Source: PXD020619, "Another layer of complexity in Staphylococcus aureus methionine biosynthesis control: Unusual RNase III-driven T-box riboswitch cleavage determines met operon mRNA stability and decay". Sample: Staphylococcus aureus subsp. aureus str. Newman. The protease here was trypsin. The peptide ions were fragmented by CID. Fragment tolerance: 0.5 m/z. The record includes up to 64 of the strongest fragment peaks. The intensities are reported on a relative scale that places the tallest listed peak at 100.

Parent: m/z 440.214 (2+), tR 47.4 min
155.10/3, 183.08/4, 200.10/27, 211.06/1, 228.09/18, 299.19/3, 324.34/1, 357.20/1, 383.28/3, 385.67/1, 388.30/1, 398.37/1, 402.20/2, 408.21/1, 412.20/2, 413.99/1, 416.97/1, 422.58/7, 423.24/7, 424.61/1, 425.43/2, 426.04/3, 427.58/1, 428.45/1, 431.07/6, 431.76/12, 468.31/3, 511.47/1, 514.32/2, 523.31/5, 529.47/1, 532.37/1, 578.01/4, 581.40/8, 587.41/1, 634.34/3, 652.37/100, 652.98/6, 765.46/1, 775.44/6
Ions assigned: 523.31 = y4, 652.37 = y5, 383.28 = y6^2, 228.09 = b2, 634.34 = y5-H2O, 200.10 = a2
Proposed peptides: {"NLEDFNK": 0.98}
PTMs: none; Molecular formula: C38H58N10O14; Theoretical neutral mass: 878.4134 Da; Cleavages seen: 3 of 6; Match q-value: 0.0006; Observed mass: 878.413 Da; Order not shown by the fragments: D4-K7